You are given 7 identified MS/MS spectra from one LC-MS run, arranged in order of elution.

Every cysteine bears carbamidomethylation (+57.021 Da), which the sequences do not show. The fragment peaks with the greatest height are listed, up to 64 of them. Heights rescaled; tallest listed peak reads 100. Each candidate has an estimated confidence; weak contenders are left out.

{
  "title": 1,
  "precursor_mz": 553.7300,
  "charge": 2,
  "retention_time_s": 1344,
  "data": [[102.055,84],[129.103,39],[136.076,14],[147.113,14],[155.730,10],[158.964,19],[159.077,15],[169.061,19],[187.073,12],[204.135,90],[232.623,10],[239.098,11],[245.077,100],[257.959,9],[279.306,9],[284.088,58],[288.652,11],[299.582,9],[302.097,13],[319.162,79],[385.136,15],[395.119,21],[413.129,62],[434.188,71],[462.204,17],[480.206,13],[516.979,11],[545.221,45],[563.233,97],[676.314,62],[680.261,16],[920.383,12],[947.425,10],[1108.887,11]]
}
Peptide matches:
1) EGDELEDN(+0.98)GK, very strong, 99%
PTMs: deamidation on N8; Formula: C43H67N11O23; Precursor error: +3.9 ppm; From protein: AP-3 complex subunit beta-1 (AP3B1, O00203); Location: 262-271; Neutral mass: 1105.445 Da
Peak labels:
- 147.11: y1
- 204.14: y2
- 319.16: y3
- 434.19: y4
- 563.23: y5
- 676.31: y6
- 920.38: y8
- 187.07: b2
- 302.10: b3
- 129.10: y1-H2O
- 480.21: y9-H2O++
- 169.06: b2-H2O
- 284.09: b3-H2O
- 413.13: b4-H2O
- 102.06: a1
- 159.08: a2
- 545.22: precursor-NH3++
- 245.08: internal DE

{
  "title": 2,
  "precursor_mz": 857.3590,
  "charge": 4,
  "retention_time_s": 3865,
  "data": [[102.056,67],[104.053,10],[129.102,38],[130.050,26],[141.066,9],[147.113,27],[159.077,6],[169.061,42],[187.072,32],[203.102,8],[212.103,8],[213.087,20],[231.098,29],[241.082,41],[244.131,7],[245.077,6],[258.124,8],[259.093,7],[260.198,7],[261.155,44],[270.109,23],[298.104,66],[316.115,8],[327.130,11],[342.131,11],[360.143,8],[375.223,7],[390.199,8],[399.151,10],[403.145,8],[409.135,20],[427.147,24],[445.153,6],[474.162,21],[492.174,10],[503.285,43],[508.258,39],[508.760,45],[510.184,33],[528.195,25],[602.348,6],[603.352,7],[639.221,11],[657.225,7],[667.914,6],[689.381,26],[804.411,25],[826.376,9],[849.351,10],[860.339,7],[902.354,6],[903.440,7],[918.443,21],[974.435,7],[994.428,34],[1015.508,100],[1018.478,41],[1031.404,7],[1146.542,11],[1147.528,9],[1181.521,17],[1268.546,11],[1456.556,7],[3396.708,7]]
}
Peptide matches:
1) EGEETEGSEEDDKENDKTEEMPNDSVLENK, strong, 90%
PTMs: none; Formula: C135H212N36O66S; Precursor error: +0.3 ppm; From protein: Nuclear autoantigenic sperm protein (NASP, P49321); Location: 473-502; Neutral mass: 3425.407 Da
Peak labels:
- 147.11: y1
- 261.16: y2
- 390.20: y3
- 503.29: y4
- 602.35: y5
- 689.38: y6
- 804.41: y7
- 918.44: y8
- 1015.51: y9
- 508.26: y9++
- 1146.54: y10
- 187.07: b2
- 316.12: b3
- 445.15: b4
- 129.10: y1-H2O
- 244.13: y2-NH3
- 169.06: b2-H2O
- 298.10: b3-H2O
- 427.15: b4-H2O
- 528.20: b5-H2O
- 102.06: a1
- 159.08: a2
- 203.10: internal ET-CO
- 212.10: internal PN
- 213.09: internal ET-H2O
- 231.10: internal ET
- 241.08: internal EE-H2O
- 245.08: internal ED
- 259.09: internal EE
- 327.13: internal PND
- 342.13: internal EET-H2O
- 360.14: internal EET
- 403.15: internal EGSE
- 104.05: Imm-M
- 508.76: y9++ 13C

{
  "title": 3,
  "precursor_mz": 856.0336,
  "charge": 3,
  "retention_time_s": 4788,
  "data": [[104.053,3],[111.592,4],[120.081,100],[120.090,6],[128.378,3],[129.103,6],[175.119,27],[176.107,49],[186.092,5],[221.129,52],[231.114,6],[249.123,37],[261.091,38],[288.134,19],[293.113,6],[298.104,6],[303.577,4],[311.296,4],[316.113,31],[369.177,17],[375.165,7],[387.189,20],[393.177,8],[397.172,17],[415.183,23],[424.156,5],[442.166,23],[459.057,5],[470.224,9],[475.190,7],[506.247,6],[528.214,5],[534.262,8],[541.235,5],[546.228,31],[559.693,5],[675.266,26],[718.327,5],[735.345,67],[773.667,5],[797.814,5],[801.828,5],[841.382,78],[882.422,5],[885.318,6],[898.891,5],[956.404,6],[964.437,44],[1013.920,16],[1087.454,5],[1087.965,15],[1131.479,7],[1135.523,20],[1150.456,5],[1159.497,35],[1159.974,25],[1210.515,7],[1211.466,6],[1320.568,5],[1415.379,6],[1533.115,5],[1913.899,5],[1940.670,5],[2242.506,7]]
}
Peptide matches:
1) FTGSFDDDPDPHRDPYGEEVDR, strong, 90%
PTMs: none; Formula: C110H152N30O42; Precursor error: +4.3 ppm; From protein: Protein transport protein Sec16A (SEC16A, O15027); Location: 1324-1345; Neutral mass: 2565.079 Da
Peak labels:
- 175.12: y1
- 964.44: y8
- 735.35: y12++
- 841.38: y14++
- 898.89: y15++
- 956.40: y16++
- 1013.92: y17++
- 1087.45: y18++
- 1159.50: y20++
- 249.12: b2
- 393.18: b4
- 885.32: b8
- 801.83: b14++
- 231.11: b2-H2O
- 288.13: b3-H2O
- 375.17: b4-H2O
- 221.13: a2
- 298.10: internal GEE-H2O
- 316.11: internal GEE
- 415.18: internal GEEV
- 506.25: internal DPHR
- 718.33: internal PDPHRD
- 120.08: Imm-F

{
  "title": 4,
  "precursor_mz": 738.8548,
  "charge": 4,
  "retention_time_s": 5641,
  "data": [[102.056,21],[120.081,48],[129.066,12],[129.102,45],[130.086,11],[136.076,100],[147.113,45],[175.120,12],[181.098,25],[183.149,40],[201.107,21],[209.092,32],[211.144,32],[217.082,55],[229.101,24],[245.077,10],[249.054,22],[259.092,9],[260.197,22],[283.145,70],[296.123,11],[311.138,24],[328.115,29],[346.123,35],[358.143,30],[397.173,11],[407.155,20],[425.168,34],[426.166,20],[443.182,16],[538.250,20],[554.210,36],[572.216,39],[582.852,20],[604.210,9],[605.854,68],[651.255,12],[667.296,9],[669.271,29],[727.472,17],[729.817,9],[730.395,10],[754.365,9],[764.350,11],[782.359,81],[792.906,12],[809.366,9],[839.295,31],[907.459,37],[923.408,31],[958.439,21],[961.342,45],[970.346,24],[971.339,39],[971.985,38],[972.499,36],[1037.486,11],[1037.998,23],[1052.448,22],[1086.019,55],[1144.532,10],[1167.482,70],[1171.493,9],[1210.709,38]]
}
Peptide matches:
1) EPSEEPLPMETEEEDPKEEPIKEIK, strong, 90%
PTMs: none; Formula: C127H202N28O50S; Precursor error: +1.9 ppm; From protein: Transcription elongation regulator 1 (TCERG1, O14776); Location: 479-503; Neutral mass: 2951.390 Da
Peak labels:
- 147.11: y1
- 260.20: y2
- 727.47: y6
- 1210.71: y10
- 605.85: y10++
- 907.46: y15++
- 971.99: y16++
- 1037.49: y17++
- 1086.02: y18++
- 443.18: b4
- 572.22: b5
- 669.27: b6
- 782.36: b7
- 129.10: y1-H2O
- 130.09: y1-NH3
- 209.09: b2-H2O
- 296.12: b3-H2O
- 425.17: b4-H2O
- 554.21: b5-H2O
- 651.26: b6-H2O
- 764.35: b7-H2O
- 102.06: a1
- 754.37: a7
- 328.12: internal SEE-H2O
- 346.12: internal SEE
- 358.14: internal PME

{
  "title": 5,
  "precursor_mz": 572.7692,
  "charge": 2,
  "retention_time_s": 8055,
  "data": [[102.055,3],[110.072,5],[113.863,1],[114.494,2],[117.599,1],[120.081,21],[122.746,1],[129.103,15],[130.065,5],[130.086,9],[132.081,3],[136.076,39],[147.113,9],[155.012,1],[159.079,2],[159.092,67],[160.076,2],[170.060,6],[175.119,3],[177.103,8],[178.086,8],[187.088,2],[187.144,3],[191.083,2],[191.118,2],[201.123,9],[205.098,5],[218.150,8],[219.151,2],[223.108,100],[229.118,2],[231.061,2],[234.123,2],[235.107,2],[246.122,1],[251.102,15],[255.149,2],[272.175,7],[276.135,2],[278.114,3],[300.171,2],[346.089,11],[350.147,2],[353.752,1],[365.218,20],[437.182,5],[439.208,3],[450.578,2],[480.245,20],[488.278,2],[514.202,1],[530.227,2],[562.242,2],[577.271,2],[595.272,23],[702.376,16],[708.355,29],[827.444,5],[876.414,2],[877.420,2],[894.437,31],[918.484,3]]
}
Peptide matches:
1) SYWLDN(+0.98)FAK, very strong, 99%
PTMs: deamidation on N6; Formula: C55H73N11O16; Precursor error: +0.1 ppm; From protein: Mitochondrial adenyl nucleotide antiporter SLC25A24 (SLC25A24, Q6NUK1); Location: 370-378; Neutral mass: 1143.524 Da
Peak labels:
- 147.11: y1
- 218.15: y2
- 365.22: y3
- 480.25: y4
- 595.27: y5
- 708.36: y6
- 894.44: y7
- 251.10: b2
- 437.18: b3
- 129.10: y1-H2O
- 130.09: y1-NH3
- 201.12: y2-NH3
- 439.21: y7-NH3++
- 223.11: a2
- 229.12: internal LD
- 231.06: internal DN(+0.98)
- 272.18: internal WL-CO
- 300.17: internal WL
- 350.15: internal YW
- 530.23: internal WLDN(+0.98)
- 120.08: Imm-F
- 136.08: Imm-Y
- 159.09: Imm-W

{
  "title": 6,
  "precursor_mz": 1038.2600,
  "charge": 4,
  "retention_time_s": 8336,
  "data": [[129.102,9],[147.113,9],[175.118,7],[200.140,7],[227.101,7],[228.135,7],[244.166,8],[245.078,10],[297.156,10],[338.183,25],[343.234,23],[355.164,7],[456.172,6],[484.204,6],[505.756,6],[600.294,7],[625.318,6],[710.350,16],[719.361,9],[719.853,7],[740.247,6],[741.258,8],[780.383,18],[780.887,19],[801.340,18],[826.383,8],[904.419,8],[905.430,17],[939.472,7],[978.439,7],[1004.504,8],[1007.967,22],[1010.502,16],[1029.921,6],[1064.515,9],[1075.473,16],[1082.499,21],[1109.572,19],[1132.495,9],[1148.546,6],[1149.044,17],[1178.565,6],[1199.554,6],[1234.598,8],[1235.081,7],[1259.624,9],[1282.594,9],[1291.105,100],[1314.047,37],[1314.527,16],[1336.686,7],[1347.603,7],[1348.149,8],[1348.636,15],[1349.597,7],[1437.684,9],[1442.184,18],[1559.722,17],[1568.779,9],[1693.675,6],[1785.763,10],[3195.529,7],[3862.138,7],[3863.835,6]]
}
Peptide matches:
1) VKEENPEIAVSASTIPEQIQSLSVHDSQGPPNANEDYR picked at isotope +1, strong, 90%
PTMs: none; Formula: C176H278N50O66; From protein: STE20/SPS1-related proline-alanine-rich protein kinase (STK39, Q9UEW8); Location: 408-445; Neutral mass: 4149.011 Da (M+1 peak)
Peak labels:
- 175.12: y1
- 338.18: y2
- 978.44: y8
- 1075.47: y9
- 1132.50: y10
- 1347.60: y12
- 1785.76: y16
- 1291.11: y23++
- 600.29: b5
- 826.38: b7
- 939.47: b8
- 1010.50: b9
- 505.76: b9++
- 1109.57: b10
- 1568.78: b15
- 1282.59: y23-NH3++
- 625.32: b12-H2O++
- 1336.69: b13-H2O
- 1437.68: b14-H2O
- 719.36: b14-H2O++
- 719.85: b14-NH3++

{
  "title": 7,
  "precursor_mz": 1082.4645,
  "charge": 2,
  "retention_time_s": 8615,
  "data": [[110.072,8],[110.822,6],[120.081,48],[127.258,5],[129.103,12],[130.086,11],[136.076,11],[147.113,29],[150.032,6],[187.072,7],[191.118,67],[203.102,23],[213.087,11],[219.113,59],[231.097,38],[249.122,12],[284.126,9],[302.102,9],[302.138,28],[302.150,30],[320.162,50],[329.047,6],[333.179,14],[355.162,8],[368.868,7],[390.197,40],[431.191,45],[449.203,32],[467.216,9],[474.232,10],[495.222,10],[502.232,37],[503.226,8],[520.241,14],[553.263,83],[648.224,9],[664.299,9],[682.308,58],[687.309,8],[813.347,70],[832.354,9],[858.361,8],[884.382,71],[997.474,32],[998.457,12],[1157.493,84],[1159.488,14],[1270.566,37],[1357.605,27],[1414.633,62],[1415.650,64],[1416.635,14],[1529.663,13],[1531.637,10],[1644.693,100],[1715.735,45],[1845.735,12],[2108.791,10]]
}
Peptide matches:
1) AFTEAN(+0.98)DGSLCLAMEYGGEK, very strong, 99%
PTMs: deamidation on N6; Formula: C91H138N22O35S2; Precursor error: +0.4 ppm; From protein: Lymphokine-activated killer T-cell-originated protein kinase (PBK, Q96KB5); Location: 102-121; Neutral mass: 2162.914 Da
Peak labels:
- 147.11: y1
- 333.18: y3
- 390.20: y4
- 553.26: y5
- 682.31: y6
- 813.35: y7
- 884.38: y8
- 997.47: y9
- 1157.49: y10
- 1270.57: y11
- 1357.61: y12
- 1414.63: y13
- 1529.66: y14
- 1644.69: y15
- 1715.74: y16
- 858.36: y16++
- 219.11: b2
- 320.16: b3
- 449.20: b4
- 520.24: b5
- 129.10: y1-H2O
- 130.09: y1-NH3
- 664.30: y6-H2O
- 302.15: b3-H2O
- 431.19: b4-H2O
- 502.23: b5-H2O
- 191.12: a2
- 187.07: internal AN(+0.98)
- 203.10: internal TE-CO
- 213.09: internal TE-H2O
- 231.10: internal TE
- 249.12: internal FT
- 284.13: internal TEA-H2O
- 302.14: internal TEA
- 120.08: Imm-F
- 136.08: Imm-Y

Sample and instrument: The sample was obtained from Homo sapiens. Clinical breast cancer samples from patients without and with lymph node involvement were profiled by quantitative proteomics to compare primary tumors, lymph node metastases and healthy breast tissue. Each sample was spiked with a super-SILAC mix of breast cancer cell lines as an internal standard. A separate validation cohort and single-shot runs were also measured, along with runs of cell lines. Sample conditions: material: cell line. For digestion, trypsin was used. For these spectra the fragmentation method was HCD.